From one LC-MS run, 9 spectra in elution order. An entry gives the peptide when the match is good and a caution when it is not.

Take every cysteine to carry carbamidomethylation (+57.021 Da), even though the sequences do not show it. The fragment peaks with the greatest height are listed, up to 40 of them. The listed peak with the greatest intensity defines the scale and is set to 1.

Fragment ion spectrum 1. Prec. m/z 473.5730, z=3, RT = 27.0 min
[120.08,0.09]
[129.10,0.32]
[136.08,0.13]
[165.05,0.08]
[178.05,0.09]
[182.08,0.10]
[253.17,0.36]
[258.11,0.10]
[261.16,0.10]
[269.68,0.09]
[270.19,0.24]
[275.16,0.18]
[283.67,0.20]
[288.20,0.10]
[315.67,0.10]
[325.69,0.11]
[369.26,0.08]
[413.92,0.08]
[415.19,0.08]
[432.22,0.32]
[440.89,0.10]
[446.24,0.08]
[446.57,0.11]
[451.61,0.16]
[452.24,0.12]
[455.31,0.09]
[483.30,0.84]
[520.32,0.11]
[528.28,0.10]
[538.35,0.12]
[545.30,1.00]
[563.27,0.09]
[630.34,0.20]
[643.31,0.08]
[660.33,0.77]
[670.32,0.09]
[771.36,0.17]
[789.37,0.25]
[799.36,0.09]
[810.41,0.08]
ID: IRVNM[Oxidation]EDLREQ (prob. 99%)
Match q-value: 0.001
Assignments:
[120.08,0.09] ?
[129.10,0.32] ?
[136.08,0.13] ?
[165.05,0.08] ?
[178.05,0.09] ?
[182.08,0.10] ?
[253.17,0.36] b2-NH3
[258.11,0.10] y2-H2O
[261.16,0.10] ?
[269.68,0.09] ?
[270.19,0.24] b2
[275.16,0.18] ?
[283.67,0.20] ?
[288.20,0.10] ?
[315.67,0.10] b5++
[325.69,0.11] ?
[369.26,0.08] b3
[413.92,0.08] ?
[415.19,0.08] y3-NH3
[432.22,0.32] y3
[440.89,0.10] ?
[446.24,0.08] ?
[446.57,0.11] ?
[451.61,0.16] ?
[452.24,0.12] parent-CH4SO+++
[455.31,0.09] a4
[483.30,0.84] b4
[520.32,0.11] ?
[528.28,0.10] y4-NH3
[538.35,0.12] ?
[545.30,1.00] y4
[563.27,0.09] ?
[630.34,0.20] b5
[643.31,0.08] y5-NH3
[660.33,0.77] y5
[670.32,0.09] ?
[771.36,0.17] y6-H2O
[789.37,0.25] y6
[799.36,0.09] ?
[810.41,0.08] b7-CH4SO

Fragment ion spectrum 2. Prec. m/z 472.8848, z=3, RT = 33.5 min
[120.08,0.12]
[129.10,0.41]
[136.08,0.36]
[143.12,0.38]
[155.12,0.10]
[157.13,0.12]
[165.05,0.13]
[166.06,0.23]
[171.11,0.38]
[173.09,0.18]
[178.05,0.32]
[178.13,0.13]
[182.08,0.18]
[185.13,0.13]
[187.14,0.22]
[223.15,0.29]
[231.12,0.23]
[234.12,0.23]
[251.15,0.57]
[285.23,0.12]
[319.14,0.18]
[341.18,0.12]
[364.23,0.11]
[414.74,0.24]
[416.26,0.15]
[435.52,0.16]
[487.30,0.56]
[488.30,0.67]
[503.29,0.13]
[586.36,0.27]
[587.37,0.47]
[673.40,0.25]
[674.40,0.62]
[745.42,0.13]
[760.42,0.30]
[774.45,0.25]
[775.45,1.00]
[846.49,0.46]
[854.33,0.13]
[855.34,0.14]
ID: LHLAEDCMKHY (prob. 90%)
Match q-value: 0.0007
Assignments:
[120.08,0.12] ?
[129.10,0.41] ?
[136.08,0.36] Imm-Y
[143.12,0.38] ?
[155.12,0.10] ?
[157.13,0.12] ?
[165.05,0.13] ?
[166.06,0.23] ?
[171.11,0.38] ?
[173.09,0.18] ?
[178.05,0.32] ?
[178.13,0.13] ?
[182.08,0.18] y1
[185.13,0.13] ?
[187.14,0.22] ?
[223.15,0.29] a2
[231.12,0.23] ?
[234.12,0.23] ?
[251.15,0.57] b2
[285.23,0.12] ?
[319.14,0.18] y2
[341.18,0.12] ?
[364.23,0.11] b3
[414.74,0.24] ?
[416.26,0.15] ?
[435.52,0.16] ?
[487.30,0.56] ?
[488.30,0.67] ?
[503.29,0.13] ?
[586.36,0.27] ?
[587.37,0.47] ?
[673.40,0.25] ?
[674.40,0.62] ?
[745.42,0.13] ?
[760.42,0.30] ?
[774.45,0.25] ?
[775.45,1.00] ?
[846.49,0.46] ?
[854.33,0.13] ?
[855.34,0.14] ?

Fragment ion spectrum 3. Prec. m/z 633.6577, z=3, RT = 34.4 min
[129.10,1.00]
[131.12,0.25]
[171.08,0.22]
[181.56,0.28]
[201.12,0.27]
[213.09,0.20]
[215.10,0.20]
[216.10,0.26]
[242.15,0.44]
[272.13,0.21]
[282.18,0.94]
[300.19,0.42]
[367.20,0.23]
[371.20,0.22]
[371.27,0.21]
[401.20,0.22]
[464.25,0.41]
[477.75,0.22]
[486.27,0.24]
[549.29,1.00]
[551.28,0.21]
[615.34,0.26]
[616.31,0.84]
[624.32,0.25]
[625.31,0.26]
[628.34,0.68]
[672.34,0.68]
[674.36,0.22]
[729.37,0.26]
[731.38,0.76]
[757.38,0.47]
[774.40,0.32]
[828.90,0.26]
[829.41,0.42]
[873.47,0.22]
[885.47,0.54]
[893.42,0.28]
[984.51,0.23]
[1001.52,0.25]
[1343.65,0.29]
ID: LQAGANPNMQDSKGRTPL selected as M+1 (prob. 90%)
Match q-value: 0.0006
Assignments:
[129.10,1.00] ?
[131.12,0.25] ?
[171.08,0.22] ?
[181.56,0.28] ?
[201.12,0.27] ?
[213.09,0.20] ?
[215.10,0.20] ?
[216.10,0.26] ?
[242.15,0.44] b2
[272.13,0.21] ?
[282.18,0.94] ?
[300.19,0.42] ?
[367.20,0.23] ?
[371.20,0.22] ?
[371.27,0.21] ?
[401.20,0.22] ?
[464.25,0.41] ?
[477.75,0.22] ?
[486.27,0.24] ?
[549.29,1.00] ?
[551.28,0.21] ?
[615.34,0.26] ?
[616.31,0.84] ?
[624.32,0.25] ?
[625.31,0.26] ?
[628.34,0.68] ?
[672.34,0.68] y12++
[674.36,0.22] ?
[729.37,0.26] y13++
[731.38,0.76] ?
[757.38,0.47] ?
[774.40,0.32] ?
[828.90,0.26] y16++
[829.41,0.42] y16++ 13C
[873.47,0.22] y8
[885.47,0.54] ?
[893.42,0.28] ?
[984.51,0.23] y9-NH3
[1001.52,0.25] y9
[1343.65,0.29] y12

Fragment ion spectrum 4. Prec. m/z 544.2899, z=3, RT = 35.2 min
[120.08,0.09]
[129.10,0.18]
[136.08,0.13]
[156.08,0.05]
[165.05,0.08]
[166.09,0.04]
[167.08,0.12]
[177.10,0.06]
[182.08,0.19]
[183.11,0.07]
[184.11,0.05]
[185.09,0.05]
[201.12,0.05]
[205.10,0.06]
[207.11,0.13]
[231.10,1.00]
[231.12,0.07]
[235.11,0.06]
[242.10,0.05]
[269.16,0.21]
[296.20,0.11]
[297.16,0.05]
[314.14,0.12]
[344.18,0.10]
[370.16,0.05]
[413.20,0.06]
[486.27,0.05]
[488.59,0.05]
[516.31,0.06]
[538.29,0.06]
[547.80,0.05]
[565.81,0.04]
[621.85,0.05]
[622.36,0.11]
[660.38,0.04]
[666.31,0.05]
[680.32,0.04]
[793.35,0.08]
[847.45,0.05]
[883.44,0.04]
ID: QMQPAQHGEIIKHL selected as M+1 (prob. 60%); alternatively other (prob. 40%)
Assignments:
[120.08,0.09] ?
[129.10,0.18] ?
[136.08,0.13] ?
[156.08,0.05] ?
[165.05,0.08] ?
[166.09,0.04] ?
[167.08,0.12] ?
[177.10,0.06] ?
[182.08,0.19] ?
[183.11,0.07] ?
[184.11,0.05] ?
[185.09,0.05] ?
[201.12,0.05] ?
[205.10,0.06] ?
[207.11,0.13] ?
[231.10,1.00] ?
[231.12,0.07] ?
[235.11,0.06] ?
[242.10,0.05] b2-H2O
[269.16,0.21] y2
[296.20,0.11] ?
[297.16,0.05] ?
[314.14,0.12] ?
[344.18,0.10] ?
[370.16,0.05] b3-H2O
[413.20,0.06] ?
[486.27,0.05] ?
[488.59,0.05] ?
[516.31,0.06] ?
[538.29,0.06] parent-NH3+++
[547.80,0.05] ?
[565.81,0.04] ?
[621.85,0.05] y11++
[622.36,0.11] y11++ 13C
[660.38,0.04] ?
[666.31,0.05] b6-H2O
[680.32,0.04] ?
[793.35,0.08] ?
[847.45,0.05] ?
[883.44,0.04] ?

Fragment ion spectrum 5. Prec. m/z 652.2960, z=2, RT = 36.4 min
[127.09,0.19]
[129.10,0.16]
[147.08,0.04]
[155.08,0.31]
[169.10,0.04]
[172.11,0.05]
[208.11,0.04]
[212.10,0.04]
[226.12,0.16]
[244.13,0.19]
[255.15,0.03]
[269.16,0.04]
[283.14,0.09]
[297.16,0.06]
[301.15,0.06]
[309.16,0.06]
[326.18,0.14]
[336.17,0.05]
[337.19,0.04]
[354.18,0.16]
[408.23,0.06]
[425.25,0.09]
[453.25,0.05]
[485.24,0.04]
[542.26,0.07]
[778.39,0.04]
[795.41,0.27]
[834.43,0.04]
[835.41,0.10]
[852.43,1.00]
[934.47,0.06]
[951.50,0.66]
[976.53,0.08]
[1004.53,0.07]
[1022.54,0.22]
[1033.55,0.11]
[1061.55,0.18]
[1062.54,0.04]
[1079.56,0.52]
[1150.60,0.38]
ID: GPPGDPGSPGSPGPAG (prob. 90%)
Assignments:
[127.09,0.19] a2
[129.10,0.16] ?
[147.08,0.04] y2
[155.08,0.31] b2
[169.10,0.04] ?
[172.11,0.05] ?
[208.11,0.04] ?
[212.10,0.04] ?
[226.12,0.16] y3-H2O
[244.13,0.19] y3
[255.15,0.03] ?
[269.16,0.04] ?
[283.14,0.09] y4-H2O
[297.16,0.06] ?
[301.15,0.06] y4
[309.16,0.06] b4
[326.18,0.14] ?
[336.17,0.05] ?
[337.19,0.04] ?
[354.18,0.16] ?
[408.23,0.06] ?
[425.25,0.09] ?
[453.25,0.05] ?
[485.24,0.04] y6
[542.26,0.07] y7
[778.39,0.04] ?
[795.41,0.27] ?
[834.43,0.04] ?
[835.41,0.10] ?
[852.43,1.00] ?
[934.47,0.06] ?
[951.50,0.66] ?
[976.53,0.08] ?
[1004.53,0.07] ?
[1022.54,0.22] ?
[1033.55,0.11] ?
[1061.55,0.18] ?
[1062.54,0.04] ?
[1079.56,0.52] ?
[1150.60,0.38] ?

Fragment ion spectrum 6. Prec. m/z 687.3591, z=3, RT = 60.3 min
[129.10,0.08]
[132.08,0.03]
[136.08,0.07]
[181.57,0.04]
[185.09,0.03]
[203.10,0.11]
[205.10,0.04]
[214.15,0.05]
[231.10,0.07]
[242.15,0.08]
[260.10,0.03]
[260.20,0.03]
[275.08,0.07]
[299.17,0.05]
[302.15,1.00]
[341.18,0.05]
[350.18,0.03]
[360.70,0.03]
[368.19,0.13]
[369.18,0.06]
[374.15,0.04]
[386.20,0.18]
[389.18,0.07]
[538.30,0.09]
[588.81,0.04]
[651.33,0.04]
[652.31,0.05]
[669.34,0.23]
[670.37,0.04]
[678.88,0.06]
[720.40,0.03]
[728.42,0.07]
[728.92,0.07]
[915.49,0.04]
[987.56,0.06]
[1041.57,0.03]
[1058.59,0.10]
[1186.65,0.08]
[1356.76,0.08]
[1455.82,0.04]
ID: TENCVVGIQANTERINKL selected as M+1 (prob. 90%)
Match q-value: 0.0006
Assignments:
[129.10,0.08] ?
[132.08,0.03] ?
[136.08,0.07] ?
[181.57,0.04] ?
[185.09,0.03] ?
[203.10,0.11] a2
[205.10,0.04] ?
[214.15,0.05] ?
[231.10,0.07] b2
[242.15,0.08] ?
[260.10,0.03] ?
[260.20,0.03] y2
[275.08,0.07] ?
[299.17,0.05] internal GIQ
[302.15,1.00] ?
[341.18,0.05] ?
[350.18,0.03] ?
[360.70,0.03] ?
[368.19,0.13] ?
[369.18,0.06] ?
[374.15,0.04] internal NCV
[386.20,0.18] ?
[389.18,0.07] ?
[538.30,0.09] ?
[588.81,0.04] ?
[651.33,0.04] ?
[652.31,0.05] ?
[669.34,0.23] ?
[670.37,0.04] y12-NH3++
[678.88,0.06] y12++
[720.40,0.03] ?
[728.42,0.07] y13++
[728.92,0.07] y13++ 13C
[915.49,0.04] ?
[987.56,0.06] y8
[1041.57,0.03] y9-NH3
[1058.59,0.10] y9
[1186.65,0.08] y10
[1356.76,0.08] y12
[1455.82,0.04] y13

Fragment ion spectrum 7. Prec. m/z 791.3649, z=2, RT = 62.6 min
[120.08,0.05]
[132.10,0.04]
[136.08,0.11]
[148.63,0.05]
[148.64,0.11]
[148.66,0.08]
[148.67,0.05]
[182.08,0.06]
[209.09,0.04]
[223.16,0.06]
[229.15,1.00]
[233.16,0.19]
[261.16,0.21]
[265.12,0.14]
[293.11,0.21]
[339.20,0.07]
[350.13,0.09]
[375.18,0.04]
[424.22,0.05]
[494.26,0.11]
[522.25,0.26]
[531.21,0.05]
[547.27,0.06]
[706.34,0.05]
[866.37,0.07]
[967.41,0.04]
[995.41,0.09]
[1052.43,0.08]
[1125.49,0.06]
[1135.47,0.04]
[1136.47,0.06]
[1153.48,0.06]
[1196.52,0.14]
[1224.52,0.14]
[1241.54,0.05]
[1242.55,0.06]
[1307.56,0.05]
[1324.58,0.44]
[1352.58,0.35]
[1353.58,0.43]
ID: RSMFPSCEGTAQPL selected as M+1 (prob. 99%)
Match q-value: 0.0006
Assignments:
[120.08,0.05] Imm-F
[132.10,0.04] y1
[136.08,0.11] ?
[148.63,0.05] ?
[148.64,0.11] ?
[148.66,0.08] ?
[148.67,0.05] ?
[182.08,0.06] ?
[209.09,0.04] ?
[223.16,0.06] ?
[229.15,1.00] y2
[233.16,0.19] ?
[261.16,0.21] ?
[265.12,0.14] ?
[293.11,0.21] ?
[339.20,0.07] y3-H2O
[350.13,0.09] ?
[375.18,0.04] b3
[424.22,0.05] ?
[494.26,0.11] a4
[522.25,0.26] b4
[531.21,0.05] ?
[547.27,0.06] ?
[706.34,0.05] b6
[866.37,0.07] b7
[967.41,0.04] a8
[995.41,0.09] b8
[1052.43,0.08] b9
[1125.49,0.06] a10
[1135.47,0.04] b10-H2O
[1136.47,0.06] b10-H2O 13C
[1153.48,0.06] b10
[1196.52,0.14] a11
[1224.52,0.14] b11
[1241.54,0.05] ?
[1242.55,0.06] ?
[1307.56,0.05] ?
[1324.58,0.44] a12
[1352.58,0.35] b12
[1353.58,0.43] b12 13C

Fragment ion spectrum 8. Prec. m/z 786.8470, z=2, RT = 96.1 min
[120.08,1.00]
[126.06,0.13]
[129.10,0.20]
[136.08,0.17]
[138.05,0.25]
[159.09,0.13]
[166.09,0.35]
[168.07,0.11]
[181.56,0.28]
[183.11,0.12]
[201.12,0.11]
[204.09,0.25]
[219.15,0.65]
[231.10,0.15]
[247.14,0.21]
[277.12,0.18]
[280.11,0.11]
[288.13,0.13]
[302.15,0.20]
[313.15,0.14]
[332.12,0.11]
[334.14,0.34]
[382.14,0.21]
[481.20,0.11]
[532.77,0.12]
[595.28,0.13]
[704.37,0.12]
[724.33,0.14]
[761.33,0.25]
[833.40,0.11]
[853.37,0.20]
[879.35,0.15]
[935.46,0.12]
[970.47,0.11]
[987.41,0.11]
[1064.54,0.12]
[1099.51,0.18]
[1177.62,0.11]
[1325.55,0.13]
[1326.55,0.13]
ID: FVSIDAHAEECFF selected as M+1 (prob. 90%)
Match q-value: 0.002
Assignments:
[120.08,1.00] Imm-F
[126.06,0.13] ?
[129.10,0.20] ?
[136.08,0.17] ?
[138.05,0.25] ?
[159.09,0.13] ?
[166.09,0.35] y1
[168.07,0.11] ?
[181.56,0.28] ?
[183.11,0.12] ?
[201.12,0.11] ?
[204.09,0.25] ?
[219.15,0.65] a2
[231.10,0.15] ?
[247.14,0.21] b2
[277.12,0.18] ?
[280.11,0.11] ?
[288.13,0.13] ?
[302.15,0.20] ?
[313.15,0.14] y2
[332.12,0.11] ?
[334.14,0.34] ?
[382.14,0.21] ?
[481.20,0.11] ?
[532.77,0.12] ?
[595.28,0.13] ?
[704.37,0.12] ?
[724.33,0.14] ?
[761.33,0.25] ?
[833.40,0.11] ?
[853.37,0.20] ?
[879.35,0.15] ?
[935.46,0.12] ?
[970.47,0.11] b9
[987.41,0.11] ?
[1064.54,0.12] ?
[1099.51,0.18] b10
[1177.62,0.11] ?
[1325.55,0.13] y11
[1326.55,0.13] y11 13C

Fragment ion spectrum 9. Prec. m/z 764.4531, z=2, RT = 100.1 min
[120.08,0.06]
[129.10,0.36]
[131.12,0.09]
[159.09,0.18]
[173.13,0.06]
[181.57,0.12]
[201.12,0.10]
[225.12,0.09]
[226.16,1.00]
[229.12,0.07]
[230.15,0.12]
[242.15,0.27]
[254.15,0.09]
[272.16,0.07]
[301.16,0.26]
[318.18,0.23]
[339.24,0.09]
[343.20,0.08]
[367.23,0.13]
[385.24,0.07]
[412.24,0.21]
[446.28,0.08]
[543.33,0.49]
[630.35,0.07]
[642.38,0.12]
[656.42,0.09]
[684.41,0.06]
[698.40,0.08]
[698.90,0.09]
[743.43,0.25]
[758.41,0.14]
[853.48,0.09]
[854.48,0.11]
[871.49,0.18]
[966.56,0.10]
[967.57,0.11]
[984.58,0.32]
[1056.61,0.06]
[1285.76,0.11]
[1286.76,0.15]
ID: IQTKATDILPKWL selected as M+1 (prob. 99%)
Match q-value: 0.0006
Assignments:
[120.08,0.06] ?
[129.10,0.36] ?
[131.12,0.09] ?
[159.09,0.18] Imm-W
[173.13,0.06] ?
[181.57,0.12] ?
[201.12,0.10] internal DI-CO
[225.12,0.09] b2-NH3
[226.16,1.00] internal PK
[229.12,0.07] internal DI
[230.15,0.12] internal TK
[242.15,0.27] b2
[254.15,0.09] ?
[272.16,0.07] ?
[301.16,0.26] ?
[318.18,0.23] y2
[339.24,0.09] internal LPK
[343.20,0.08] b3
[367.23,0.13] ?
[385.24,0.07] ?
[412.24,0.21] internal PKW
[446.28,0.08] y3
[543.33,0.49] y4
[630.35,0.07] ?
[642.38,0.12] ?
[656.42,0.09] y5
[684.41,0.06] ?
[698.40,0.08] b12++
[698.90,0.09] y12-NH3++
[743.43,0.25] ?
[758.41,0.14] b7
[853.48,0.09] b8-H2O
[854.48,0.11] b8-H2O 13C
[871.49,0.18] b8
[966.56,0.10] b9-H2O
[967.57,0.11] b9-H2O 13C
[984.58,0.32] b9
[1056.61,0.06] y9
[1285.76,0.11] y11
[1286.76,0.15] y11 13C

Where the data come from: Material from Homo sapiens was analysed. Sarkosyl-insoluble, pronase-treated TDP-43 filaments dissolved in HFIP, reduced, alkylated, chymotrypsin-digested, STAGE-tip fractionated; nanoLC C18 (HSS T3) on Orbitrap Eclipse, DDA HCD MS2. The protein sample was treated with chymotrypsin for digestion. Fragmentation was carried out by HCD, with Orbitrap Eclipse as the instrument.